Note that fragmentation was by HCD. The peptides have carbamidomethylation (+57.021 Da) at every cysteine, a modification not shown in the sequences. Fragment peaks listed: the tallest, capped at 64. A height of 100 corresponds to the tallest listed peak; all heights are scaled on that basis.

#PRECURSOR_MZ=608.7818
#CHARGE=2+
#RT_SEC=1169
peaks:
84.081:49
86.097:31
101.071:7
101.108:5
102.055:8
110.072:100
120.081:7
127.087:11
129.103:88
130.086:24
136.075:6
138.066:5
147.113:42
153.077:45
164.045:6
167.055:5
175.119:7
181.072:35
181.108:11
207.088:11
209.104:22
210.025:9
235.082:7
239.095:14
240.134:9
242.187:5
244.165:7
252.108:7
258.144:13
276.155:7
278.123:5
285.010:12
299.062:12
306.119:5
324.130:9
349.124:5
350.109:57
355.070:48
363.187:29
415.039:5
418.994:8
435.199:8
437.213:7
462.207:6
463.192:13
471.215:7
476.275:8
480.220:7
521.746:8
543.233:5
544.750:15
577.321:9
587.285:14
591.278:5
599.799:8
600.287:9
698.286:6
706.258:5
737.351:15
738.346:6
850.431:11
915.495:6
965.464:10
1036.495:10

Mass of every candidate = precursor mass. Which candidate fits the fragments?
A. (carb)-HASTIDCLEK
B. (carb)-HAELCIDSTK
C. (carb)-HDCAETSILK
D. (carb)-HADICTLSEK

Choose D, (carb)-HADICTLSEK. Totals of matched b and y ions: 7 for A, 5 for B, 3 for C and 13 for D.

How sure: 90%
Fragment matches: 84.081 [immonium K-17] | 86.097 [immonium L/I] | 101.108 [immonium K] | 102.055 [immonium E] | 110.072 [immonium H] | 129.103 [y1-18] | 130.086 [y1-17] | 147.113 [y1] | 153.077 [a1] | 181.072 [b1] | 252.108 [b2] | 258.144 [y2-18] | 276.155 [y2] | 349.124 [b3-18] | 363.187 [y3] | 462.207 [b4-18] | 471.215 [b8^2] | 476.275 [y4] | 480.220 [b4] | 577.321 [y5] | 737.351 [y6] | 850.431 [y7] | 965.464 [y8] | 1036.495 [y9]